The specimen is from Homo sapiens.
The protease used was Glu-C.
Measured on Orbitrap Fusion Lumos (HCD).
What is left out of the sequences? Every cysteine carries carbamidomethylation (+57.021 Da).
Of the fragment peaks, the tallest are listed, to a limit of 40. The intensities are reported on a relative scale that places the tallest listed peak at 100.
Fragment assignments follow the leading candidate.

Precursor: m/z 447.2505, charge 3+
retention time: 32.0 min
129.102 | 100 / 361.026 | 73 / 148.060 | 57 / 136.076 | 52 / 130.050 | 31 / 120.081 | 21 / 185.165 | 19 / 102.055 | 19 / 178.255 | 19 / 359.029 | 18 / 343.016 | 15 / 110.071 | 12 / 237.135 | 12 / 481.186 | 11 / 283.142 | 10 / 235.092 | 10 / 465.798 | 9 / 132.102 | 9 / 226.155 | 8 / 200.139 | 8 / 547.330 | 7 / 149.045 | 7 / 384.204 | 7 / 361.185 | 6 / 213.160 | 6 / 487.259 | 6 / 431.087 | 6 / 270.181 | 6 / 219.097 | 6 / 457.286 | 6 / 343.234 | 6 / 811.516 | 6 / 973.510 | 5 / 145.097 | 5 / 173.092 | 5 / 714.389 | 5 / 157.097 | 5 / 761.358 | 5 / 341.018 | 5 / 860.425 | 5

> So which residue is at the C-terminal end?
E (glutamate).

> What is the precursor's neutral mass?
Result 1338.730 Da; calc: (m/z − 1.00728) × 3.

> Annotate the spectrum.
m/z 148.060: y1+
m/z 136.076: immonium Y
m/z 130.050: y1-H2O+
m/z 120.081: immonium F
m/z 102.055: immonium E
m/z 219.097: y2+
m/z 457.286: b4+
m/z 811.516: b7+
m/z 145.097: a2+
m/z 173.092: b2+

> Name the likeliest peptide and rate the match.
ATKRLLQFYAE
Match probability: 0.99

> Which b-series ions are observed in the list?
b2, b4 and b7.

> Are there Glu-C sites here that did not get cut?
Zero missed sites.